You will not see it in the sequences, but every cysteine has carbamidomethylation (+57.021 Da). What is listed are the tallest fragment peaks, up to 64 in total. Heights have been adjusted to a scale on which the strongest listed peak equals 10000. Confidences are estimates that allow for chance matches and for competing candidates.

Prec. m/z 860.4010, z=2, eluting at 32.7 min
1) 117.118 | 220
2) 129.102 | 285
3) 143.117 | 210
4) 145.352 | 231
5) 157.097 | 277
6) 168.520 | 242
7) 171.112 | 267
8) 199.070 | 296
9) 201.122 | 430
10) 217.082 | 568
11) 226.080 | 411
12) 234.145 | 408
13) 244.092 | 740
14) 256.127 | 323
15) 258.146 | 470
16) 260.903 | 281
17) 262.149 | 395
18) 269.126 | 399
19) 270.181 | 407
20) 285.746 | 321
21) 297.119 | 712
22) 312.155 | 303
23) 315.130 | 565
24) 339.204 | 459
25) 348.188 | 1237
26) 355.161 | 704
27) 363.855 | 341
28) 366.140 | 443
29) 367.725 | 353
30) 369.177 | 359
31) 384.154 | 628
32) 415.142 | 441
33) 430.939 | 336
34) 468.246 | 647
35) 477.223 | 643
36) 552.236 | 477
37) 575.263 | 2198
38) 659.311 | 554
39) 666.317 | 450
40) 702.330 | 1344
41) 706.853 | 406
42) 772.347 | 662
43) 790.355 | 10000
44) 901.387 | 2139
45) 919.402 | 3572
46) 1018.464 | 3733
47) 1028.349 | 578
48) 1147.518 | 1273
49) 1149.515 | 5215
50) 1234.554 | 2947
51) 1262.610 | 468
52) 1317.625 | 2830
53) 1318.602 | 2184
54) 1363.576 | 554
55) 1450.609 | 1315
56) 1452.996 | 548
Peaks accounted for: 129.102 [a2+], 143.117 [int. GL-CO], 157.097 [b2+], 171.112 [int. GL], 199.070 [int. SE-H2O], 201.122 [int. LS], 217.082 [int. SE], 226.080 [int. EN-H2O], 234.145 [y2+], 244.092 [int. EN], 258.146 [int. GLS], 270.181 [b3+], 339.204 [b4-H2O+], 348.188 [y3+], 468.246 [b5-H2O+], 477.223 [y4+], 702.330 [b7+], 772.347 [y7-H2O+], 790.355 [y7+], 901.387 [y8-H2O+], 919.402 [y8+], 1018.464 [y9+], 1147.518 [y10+], 1234.554 [y11+], 1363.576 [y12+], 1450.609 [y13+]
Rank 1: VGLSESEVEPSEENSK
Certainty: confident
Alternative assignments: n/a
Modified residues: none; Formula: C70H114N18O32; Backbone bonds with an ion: 11 of 15; Source protein: Cell growth regulator with RING finger domain protein 1 (CGRRF1, Q99675); Neutral mass: 1718.787 Da; Order not fixed by the main ion series: V1-G2, P10-E12, S15-K16

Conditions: Sample species: Homo sapiens. The proteins underwent trypsin digestion. The data were collected using HCD fragmentation.